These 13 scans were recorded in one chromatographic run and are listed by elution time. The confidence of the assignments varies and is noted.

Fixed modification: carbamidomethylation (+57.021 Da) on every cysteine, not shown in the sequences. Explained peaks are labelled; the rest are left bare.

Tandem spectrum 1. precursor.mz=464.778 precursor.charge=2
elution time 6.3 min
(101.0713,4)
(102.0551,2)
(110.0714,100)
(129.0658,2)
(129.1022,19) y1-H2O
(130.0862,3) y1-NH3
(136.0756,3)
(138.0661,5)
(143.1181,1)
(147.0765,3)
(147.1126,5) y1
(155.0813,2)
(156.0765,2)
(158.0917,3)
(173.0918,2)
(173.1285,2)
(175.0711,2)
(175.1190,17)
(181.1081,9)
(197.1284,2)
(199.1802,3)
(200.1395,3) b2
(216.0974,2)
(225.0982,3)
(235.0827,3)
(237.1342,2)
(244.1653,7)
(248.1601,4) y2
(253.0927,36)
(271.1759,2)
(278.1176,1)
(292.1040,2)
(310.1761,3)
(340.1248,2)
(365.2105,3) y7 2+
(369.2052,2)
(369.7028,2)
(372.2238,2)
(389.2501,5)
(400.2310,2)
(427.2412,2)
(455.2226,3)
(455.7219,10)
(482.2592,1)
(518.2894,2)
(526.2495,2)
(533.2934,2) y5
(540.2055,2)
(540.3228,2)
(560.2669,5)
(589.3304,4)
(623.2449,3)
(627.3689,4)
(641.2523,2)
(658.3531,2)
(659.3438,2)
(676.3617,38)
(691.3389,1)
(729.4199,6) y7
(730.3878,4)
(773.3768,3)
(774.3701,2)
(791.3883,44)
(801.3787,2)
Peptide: AKPVVADTK
Estimated confidence: very low, 30%
Competing matches: another sequence or form [moderate, 70%]
Likely co-fragmented peptide: HDSAETIR (2+, m/z 464.73): 175.1190 y1; 253.0927 b2; 340.1248 b3; 389.2501 y3; 518.2894 y4; 540.2055 b5; 589.3304 y5; 641.2523 b6; 676.3617 y6; 791.3883 y7

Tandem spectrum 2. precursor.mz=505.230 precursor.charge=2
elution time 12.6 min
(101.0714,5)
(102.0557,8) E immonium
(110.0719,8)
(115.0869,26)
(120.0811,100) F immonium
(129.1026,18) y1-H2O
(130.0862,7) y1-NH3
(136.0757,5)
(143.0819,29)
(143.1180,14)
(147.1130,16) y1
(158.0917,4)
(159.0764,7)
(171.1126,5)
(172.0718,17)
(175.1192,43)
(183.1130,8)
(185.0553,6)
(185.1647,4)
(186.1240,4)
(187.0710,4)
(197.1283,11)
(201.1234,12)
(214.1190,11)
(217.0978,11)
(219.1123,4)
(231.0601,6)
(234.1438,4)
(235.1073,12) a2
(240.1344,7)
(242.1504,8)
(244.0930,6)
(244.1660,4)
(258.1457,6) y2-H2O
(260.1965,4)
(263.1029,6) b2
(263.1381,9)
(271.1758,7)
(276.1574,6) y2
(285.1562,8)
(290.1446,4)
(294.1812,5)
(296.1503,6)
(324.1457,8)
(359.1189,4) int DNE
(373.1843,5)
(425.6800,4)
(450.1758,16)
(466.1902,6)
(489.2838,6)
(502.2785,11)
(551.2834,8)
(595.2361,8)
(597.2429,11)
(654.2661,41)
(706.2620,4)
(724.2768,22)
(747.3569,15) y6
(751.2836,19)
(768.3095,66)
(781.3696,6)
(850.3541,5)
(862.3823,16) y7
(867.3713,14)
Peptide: FDNEDLEK
Estimated confidence: moderate, 65%
Competing matches: another sequence or form [very low, 35%]

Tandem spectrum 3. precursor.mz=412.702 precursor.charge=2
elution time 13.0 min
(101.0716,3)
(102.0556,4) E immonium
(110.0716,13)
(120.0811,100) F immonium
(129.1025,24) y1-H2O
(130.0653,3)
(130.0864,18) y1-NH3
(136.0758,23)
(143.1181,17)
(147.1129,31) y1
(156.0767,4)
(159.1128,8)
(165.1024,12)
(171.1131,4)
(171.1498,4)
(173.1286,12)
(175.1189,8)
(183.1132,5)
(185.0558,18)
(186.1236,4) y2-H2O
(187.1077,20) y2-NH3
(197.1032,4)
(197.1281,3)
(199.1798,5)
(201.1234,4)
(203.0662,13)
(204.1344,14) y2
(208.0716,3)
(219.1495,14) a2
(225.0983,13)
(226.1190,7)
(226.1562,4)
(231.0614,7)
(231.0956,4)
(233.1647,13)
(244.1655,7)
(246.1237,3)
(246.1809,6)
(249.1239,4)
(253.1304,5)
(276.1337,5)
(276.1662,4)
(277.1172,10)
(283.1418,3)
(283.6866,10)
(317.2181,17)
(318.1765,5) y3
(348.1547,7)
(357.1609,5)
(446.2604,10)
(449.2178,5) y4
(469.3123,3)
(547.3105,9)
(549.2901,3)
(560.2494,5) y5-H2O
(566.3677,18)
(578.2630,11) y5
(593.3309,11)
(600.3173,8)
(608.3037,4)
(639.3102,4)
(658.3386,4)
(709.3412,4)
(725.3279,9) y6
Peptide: VFEMNGK
Estimated confidence: very high, 98%
PTMs: none
Theoretical neutral mass: 823.3898 Da
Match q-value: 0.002

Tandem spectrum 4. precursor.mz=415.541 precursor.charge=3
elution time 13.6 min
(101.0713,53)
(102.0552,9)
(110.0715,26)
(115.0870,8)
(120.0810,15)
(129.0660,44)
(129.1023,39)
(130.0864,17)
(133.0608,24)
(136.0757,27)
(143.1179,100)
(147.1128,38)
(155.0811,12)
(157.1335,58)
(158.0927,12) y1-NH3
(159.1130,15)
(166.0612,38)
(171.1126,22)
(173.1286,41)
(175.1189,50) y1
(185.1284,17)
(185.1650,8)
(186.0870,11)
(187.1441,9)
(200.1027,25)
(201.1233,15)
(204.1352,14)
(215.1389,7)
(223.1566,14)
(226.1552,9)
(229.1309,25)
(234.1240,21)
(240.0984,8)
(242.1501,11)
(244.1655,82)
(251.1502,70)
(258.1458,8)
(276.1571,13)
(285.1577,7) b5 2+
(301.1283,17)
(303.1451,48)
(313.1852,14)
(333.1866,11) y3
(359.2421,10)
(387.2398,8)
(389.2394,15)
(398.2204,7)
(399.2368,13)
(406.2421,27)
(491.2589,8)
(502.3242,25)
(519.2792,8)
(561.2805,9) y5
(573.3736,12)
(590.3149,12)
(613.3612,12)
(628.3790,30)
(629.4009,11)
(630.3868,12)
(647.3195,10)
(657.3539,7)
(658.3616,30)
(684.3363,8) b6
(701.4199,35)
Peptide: DTRPVDPMTGR
Estimated confidence: very low, 35%
Competing matches: another sequence or form [moderate, 65%]

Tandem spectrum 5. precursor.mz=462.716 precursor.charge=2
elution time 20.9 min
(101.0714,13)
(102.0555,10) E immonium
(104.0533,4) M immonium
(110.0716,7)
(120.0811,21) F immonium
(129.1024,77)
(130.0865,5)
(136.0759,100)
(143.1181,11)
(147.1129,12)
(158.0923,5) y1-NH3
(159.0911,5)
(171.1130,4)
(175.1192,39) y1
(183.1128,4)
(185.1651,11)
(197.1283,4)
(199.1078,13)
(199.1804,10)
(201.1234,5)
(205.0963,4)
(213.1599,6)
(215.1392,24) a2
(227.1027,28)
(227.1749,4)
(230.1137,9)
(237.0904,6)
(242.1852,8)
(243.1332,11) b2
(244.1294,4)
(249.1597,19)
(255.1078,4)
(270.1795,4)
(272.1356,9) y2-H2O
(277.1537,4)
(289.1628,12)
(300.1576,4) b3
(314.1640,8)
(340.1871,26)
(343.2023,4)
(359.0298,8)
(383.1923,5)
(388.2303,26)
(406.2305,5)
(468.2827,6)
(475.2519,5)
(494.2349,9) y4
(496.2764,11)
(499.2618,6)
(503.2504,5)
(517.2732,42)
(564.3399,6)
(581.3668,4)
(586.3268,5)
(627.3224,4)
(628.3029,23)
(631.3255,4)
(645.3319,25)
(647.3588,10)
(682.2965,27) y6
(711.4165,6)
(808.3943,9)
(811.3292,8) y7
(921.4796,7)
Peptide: LEGMGFDR
Estimated confidence: moderate, 70%
Competing matches: another sequence or form [very low, 30%]

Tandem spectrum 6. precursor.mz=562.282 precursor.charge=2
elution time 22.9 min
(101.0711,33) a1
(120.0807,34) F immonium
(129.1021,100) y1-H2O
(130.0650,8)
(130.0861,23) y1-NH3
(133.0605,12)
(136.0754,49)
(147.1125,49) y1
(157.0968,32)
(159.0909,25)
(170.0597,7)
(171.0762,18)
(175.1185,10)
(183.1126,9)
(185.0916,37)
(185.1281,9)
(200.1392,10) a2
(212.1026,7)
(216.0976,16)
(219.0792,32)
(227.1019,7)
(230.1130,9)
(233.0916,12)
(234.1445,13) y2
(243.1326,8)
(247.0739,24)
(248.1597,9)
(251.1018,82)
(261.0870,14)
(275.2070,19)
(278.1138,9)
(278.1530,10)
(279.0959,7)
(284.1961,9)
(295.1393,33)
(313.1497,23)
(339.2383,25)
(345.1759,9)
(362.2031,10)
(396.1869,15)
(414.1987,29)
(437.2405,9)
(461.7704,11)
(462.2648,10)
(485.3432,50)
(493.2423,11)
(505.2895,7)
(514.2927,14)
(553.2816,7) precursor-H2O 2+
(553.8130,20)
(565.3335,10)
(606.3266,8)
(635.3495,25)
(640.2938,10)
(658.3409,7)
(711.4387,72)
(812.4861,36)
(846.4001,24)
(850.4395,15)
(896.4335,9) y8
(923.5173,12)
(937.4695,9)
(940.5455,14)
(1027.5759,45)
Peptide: QVFSDLEASK
Estimated confidence: very low, 35%
Competing matches: WSSQPYLSR [very low, 25%]; another sequence or form [low, 40%]

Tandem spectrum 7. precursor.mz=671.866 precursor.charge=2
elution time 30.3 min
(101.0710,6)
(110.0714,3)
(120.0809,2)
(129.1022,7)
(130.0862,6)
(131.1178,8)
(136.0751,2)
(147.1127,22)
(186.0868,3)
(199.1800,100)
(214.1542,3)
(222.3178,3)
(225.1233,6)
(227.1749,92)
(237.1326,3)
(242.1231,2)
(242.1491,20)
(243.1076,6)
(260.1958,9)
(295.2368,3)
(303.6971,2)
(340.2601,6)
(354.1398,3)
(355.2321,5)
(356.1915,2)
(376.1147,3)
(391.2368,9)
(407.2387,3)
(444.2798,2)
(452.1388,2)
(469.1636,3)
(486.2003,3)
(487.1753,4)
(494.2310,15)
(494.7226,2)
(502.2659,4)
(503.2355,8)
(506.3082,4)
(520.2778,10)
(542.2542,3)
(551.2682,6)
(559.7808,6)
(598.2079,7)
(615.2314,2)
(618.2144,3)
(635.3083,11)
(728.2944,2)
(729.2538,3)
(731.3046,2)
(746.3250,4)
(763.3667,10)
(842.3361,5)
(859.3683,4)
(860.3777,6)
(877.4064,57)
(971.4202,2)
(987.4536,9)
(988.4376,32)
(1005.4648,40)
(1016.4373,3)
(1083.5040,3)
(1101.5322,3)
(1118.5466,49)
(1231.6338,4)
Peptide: unassigned

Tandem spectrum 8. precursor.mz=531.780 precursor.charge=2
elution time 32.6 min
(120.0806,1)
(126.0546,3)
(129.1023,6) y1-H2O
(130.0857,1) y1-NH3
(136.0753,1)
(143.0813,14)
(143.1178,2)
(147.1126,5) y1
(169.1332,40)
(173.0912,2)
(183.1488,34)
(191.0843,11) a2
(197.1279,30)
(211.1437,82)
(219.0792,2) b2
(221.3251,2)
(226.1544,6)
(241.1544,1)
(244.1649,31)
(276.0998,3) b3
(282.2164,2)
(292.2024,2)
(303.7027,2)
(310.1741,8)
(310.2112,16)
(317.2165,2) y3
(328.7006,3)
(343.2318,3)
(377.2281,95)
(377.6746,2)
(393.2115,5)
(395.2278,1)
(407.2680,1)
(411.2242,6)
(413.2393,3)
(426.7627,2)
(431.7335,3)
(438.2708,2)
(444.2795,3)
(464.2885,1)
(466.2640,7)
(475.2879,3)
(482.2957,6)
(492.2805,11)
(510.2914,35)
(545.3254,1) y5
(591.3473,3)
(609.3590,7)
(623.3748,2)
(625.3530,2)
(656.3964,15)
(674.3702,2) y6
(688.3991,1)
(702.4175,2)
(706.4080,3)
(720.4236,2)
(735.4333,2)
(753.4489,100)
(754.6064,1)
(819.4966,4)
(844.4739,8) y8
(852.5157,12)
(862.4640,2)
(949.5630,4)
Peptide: SMGLELDAVK
Estimated confidence: moderate, 75%
Competing matches: another sequence or form [very low, 25%]

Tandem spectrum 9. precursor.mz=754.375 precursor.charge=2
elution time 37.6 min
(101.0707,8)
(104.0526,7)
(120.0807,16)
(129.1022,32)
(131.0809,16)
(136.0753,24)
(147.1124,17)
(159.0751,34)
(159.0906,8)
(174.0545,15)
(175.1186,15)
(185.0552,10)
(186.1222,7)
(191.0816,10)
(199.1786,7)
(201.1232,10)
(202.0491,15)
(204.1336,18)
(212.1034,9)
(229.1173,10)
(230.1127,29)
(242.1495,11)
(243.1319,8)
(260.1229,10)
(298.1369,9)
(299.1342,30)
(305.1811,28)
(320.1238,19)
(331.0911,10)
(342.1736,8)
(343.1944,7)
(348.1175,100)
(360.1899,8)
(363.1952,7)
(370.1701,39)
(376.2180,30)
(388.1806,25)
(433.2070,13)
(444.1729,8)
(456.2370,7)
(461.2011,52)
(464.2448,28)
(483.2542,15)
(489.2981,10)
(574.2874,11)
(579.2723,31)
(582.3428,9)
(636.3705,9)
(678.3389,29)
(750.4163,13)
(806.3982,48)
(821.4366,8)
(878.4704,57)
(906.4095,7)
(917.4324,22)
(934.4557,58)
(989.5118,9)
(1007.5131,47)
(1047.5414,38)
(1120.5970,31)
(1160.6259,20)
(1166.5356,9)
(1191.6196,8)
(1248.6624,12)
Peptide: unknown

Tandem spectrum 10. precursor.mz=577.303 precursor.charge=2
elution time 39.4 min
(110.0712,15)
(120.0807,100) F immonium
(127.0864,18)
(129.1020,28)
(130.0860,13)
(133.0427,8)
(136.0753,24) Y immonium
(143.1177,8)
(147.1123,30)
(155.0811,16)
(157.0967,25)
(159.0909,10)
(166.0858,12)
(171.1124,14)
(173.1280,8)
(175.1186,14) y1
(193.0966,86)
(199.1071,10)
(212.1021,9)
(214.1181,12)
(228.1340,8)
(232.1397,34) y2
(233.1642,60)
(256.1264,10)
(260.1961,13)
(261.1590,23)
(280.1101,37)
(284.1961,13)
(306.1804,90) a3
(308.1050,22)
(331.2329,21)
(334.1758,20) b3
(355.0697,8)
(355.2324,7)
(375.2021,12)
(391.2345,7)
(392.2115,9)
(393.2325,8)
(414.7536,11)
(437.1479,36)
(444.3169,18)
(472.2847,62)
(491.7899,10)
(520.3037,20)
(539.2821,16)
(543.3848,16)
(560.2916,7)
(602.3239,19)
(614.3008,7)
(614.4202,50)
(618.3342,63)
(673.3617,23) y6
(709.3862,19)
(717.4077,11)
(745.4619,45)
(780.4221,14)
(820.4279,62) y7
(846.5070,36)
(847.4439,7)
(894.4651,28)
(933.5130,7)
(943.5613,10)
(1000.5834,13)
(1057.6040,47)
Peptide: IYGFDVQVGR
Estimated confidence: low, 40%
Competing matches: another sequence or form [low, 60%]

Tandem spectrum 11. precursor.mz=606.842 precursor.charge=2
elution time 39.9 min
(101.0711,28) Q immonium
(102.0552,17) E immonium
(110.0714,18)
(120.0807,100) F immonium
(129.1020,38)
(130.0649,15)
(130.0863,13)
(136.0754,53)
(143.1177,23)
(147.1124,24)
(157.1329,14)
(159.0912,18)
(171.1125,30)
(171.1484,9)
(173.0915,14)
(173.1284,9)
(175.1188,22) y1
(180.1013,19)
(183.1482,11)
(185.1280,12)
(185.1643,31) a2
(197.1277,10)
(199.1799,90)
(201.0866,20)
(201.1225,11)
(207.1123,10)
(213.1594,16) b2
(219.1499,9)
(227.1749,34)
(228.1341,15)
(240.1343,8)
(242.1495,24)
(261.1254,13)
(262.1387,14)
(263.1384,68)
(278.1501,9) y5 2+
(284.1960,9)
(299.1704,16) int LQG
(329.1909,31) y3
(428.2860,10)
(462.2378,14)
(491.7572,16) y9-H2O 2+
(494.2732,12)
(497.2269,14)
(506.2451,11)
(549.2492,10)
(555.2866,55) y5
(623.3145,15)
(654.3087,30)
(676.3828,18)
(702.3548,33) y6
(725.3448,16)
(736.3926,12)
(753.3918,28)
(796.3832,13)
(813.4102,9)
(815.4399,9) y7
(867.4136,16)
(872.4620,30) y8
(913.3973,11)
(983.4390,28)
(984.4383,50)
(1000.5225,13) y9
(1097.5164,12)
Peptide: VLQGLFPEPGR
Estimated confidence: high, 95%
PTMs: none
Theoretical neutral mass: 1211.6663 Da
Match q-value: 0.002

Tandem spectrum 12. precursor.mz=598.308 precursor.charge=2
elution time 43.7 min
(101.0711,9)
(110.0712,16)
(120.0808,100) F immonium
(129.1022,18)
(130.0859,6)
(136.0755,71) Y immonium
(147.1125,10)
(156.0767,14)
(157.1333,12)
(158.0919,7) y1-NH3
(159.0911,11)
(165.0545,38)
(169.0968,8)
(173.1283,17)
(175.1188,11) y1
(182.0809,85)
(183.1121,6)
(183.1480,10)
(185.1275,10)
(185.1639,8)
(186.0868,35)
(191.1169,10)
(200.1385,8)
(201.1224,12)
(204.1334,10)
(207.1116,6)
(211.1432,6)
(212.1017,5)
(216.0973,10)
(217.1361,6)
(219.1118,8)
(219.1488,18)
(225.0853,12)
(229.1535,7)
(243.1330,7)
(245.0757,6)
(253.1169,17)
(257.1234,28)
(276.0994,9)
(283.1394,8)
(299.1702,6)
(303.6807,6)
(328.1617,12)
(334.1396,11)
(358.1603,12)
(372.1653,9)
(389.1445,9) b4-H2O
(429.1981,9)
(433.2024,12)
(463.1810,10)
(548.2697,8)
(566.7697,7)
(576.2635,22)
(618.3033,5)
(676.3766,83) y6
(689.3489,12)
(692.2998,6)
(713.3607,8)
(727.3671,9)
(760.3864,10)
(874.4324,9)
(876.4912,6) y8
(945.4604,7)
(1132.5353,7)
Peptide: GDFSLPGAYLR
Estimated confidence: low, 50%
Competing matches: another sequence or form [low, 50%]

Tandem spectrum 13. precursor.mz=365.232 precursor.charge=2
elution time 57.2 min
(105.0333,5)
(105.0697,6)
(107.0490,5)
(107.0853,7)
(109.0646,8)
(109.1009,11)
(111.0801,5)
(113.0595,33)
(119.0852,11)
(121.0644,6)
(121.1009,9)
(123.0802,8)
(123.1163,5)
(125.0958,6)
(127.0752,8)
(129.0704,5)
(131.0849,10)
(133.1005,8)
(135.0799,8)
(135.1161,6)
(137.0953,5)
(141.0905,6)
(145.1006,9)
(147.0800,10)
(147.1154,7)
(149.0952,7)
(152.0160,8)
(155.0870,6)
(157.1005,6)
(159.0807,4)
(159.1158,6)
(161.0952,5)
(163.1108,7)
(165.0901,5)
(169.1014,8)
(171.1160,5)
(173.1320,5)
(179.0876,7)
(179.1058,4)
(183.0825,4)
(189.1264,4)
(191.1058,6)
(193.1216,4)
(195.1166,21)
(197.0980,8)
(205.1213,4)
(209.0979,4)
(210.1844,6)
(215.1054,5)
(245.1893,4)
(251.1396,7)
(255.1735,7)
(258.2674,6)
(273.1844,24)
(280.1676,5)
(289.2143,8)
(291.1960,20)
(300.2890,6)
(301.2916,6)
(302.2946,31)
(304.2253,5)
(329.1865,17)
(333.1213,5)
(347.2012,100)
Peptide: unassigned

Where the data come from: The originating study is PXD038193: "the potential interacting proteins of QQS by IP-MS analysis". The sample material stems from Arabidopsis thaliana. Anthers at flower stages 12-15 were collected; proteins were immunoprecipitated via the FLAG or GFP tag and analysed by LC-MS/MS on an LTQ instrument. Sample details: material: anthers; time: flower stage 12-15; genotype: wild type; extract: anti-FLAG immunoprecipitation. Digested with trypsin. Instrument: LTQ, HCD.